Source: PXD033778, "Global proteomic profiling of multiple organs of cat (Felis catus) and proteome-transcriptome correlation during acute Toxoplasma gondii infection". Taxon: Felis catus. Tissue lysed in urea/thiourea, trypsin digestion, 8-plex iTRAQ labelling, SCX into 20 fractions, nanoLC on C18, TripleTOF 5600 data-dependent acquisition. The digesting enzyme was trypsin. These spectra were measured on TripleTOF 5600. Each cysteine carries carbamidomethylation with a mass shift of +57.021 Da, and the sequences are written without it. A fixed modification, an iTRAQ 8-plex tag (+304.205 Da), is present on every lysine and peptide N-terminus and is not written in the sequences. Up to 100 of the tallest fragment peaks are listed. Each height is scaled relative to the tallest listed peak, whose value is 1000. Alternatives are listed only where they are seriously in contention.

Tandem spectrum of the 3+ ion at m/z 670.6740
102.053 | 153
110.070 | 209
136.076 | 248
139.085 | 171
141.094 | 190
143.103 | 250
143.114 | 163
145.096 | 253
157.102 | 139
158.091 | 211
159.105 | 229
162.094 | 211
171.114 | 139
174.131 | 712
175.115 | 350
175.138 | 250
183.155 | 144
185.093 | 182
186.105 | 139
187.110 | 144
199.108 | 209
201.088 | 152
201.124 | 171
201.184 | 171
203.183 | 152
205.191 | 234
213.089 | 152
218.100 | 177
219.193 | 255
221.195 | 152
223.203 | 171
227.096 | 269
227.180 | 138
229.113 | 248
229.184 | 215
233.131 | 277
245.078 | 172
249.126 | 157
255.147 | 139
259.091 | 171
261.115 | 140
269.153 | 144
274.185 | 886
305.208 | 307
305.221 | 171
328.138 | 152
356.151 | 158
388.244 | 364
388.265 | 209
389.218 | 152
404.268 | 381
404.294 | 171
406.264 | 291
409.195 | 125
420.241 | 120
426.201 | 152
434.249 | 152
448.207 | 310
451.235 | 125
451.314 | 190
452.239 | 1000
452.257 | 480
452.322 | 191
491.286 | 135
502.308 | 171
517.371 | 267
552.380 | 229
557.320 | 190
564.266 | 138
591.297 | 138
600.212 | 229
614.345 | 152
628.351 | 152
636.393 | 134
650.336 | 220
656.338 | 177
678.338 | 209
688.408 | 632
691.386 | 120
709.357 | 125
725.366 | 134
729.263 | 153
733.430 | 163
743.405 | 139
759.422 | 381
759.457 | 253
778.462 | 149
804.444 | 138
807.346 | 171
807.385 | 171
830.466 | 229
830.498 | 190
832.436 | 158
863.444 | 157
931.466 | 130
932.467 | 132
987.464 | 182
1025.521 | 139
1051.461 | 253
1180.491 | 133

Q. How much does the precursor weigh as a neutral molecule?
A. Neutral mass: 2009.000 Da; formula: (m/z − 1.00728) × 3.

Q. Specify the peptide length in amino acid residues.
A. 15 residues in total.

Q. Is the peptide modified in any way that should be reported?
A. Modified: yes (oxidation on M1).

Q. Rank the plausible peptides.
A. M[+15.9949]PEEEDEAASVLDVR [0.90]

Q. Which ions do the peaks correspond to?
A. immonium E = 102.053, y1-NH3 = 158.091, y1 = 175.115, y3-H2O++ = 186.105, y2 = 274.185, cleaved tag = 305.208, y3 = 389.218, b1 = 452.239, y4 = 502.308, internal-PEEED = 600.212, b3-CH4SO = 614.345, a3 = 650.336, b3 = 678.338, y6 = 688.408, y7 = 759.422, b4 = 807.385, y8 = 830.466, b6 = 1051.461, b7 = 1180.491